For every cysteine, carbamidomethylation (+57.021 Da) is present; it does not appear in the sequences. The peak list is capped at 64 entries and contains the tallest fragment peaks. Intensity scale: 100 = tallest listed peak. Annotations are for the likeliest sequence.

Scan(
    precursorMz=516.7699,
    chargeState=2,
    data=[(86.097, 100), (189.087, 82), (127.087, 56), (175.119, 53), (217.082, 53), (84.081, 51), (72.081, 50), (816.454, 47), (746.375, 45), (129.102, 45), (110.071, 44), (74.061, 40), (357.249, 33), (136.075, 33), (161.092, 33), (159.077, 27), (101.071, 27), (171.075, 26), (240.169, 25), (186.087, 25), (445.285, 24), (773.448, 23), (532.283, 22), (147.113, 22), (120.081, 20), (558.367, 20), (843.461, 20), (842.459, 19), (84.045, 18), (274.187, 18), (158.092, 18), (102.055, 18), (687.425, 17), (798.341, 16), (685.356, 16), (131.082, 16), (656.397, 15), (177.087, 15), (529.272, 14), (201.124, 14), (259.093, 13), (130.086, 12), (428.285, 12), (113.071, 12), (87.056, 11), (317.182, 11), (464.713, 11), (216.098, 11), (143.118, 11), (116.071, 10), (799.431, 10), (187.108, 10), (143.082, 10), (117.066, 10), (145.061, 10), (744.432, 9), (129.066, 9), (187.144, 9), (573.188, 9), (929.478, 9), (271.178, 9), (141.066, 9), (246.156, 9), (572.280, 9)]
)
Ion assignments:
* 175.119 = y1 +R
* 274.187 = y2 +V
* 445.285 = y3 +K(+43.01)
* 558.367 = y4 +I
* 687.425 = y5 +E
* 816.454 = y6 +E
* 217.082 = b2 +SE
* 158.092 = y1-NH3
* 271.178 = y4-NH3²⁺
* 799.431 = y6-NH3
* 189.087 = a2
* 72.081 = Imm-V
* 84.045 = Imm-E-H2O
* 86.097 = Imm-L/I
* 102.055 = Imm-E
Proposed peptide: SEEEIK(+43.01)VR [fairly high, 90%]
Theoretical neutral mass: 1031.5247 Da; Mass error: +0.5 ppm; Explained intensity: 36%; Backbone bonds with an ion: 6 of 7; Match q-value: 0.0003; From protein: Glutamine synthetase (glnA, Q9HU65); Residues: 448-455; Taxon: Pseudomonas aeruginosa

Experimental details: The sample comes from Pseudomonas aeruginosa BWHPSA046. Recorded for this sample: strain: PAO1; material: total cell lysate; extract: streptavidin enrichment of desthiobiotin-clicked proteins. Proteins were digested with trypsin. Instrument | Q Exactive Plus. Fragment peaks have been charge-reduced to 1+ wherever their charge could be determined.